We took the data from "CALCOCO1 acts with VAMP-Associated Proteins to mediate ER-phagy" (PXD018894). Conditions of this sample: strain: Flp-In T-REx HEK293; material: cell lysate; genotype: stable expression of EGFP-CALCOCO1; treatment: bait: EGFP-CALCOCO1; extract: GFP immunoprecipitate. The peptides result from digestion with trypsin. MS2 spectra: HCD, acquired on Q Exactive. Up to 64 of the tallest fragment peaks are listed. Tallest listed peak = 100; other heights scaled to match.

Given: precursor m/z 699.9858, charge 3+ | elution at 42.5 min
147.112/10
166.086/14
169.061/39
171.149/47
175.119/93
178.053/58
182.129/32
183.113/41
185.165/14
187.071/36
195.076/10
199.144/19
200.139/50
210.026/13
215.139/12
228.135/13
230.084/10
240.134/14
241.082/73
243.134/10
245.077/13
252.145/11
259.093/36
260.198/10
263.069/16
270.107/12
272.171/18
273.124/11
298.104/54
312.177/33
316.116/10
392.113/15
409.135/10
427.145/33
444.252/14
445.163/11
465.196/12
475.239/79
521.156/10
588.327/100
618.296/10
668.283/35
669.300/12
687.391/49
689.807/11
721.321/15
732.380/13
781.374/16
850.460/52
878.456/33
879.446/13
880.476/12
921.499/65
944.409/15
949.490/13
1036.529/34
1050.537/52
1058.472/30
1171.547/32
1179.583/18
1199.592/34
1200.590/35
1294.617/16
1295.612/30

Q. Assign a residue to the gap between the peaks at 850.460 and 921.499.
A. The gap amounts to 71.039; the matching residue is alanine (A) at residue mass 71.037.

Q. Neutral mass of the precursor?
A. Computed: 2096.936 Da. Method: (m/z − 1.00728) × 3.

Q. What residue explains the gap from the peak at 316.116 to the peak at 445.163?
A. For a gap of 129.047, the match is glutamate (E), with residue mass 129.043.

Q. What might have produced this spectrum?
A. {"EGEELVM(ox)DEEAYVLYHR": "confident"}

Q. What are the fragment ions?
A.
169.061 b2-H2O
175.119 y1
187.071 b2
215.139 internal EL-CO
241.082 internal EE-H2O
243.134 internal EL
245.077 internal DE
259.093 internal EE
263.069 internal M(ox)D
298.104 b3-H2O
312.177 y2
316.116 b3
392.113 internal M(ox)DE
427.145 b4-H2O
445.163 b4
475.239 y3
521.156 internal M(ox)DEE
588.327 y4
687.391 y5
721.321 y11^2
850.460 y6
921.499 y7
1050.537 y8
1179.583 y9
1294.617 y10

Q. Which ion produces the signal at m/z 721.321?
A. At m/z 721.321 the ion is y11^2, which denotes the last 11 residues (MDEEAYVLYHR), charge 2+.

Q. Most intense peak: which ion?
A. The identity of the m/z 588.327 peak is y4: the last 4 residues (LYHR), charge 1+.

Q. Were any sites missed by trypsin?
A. No missed sites.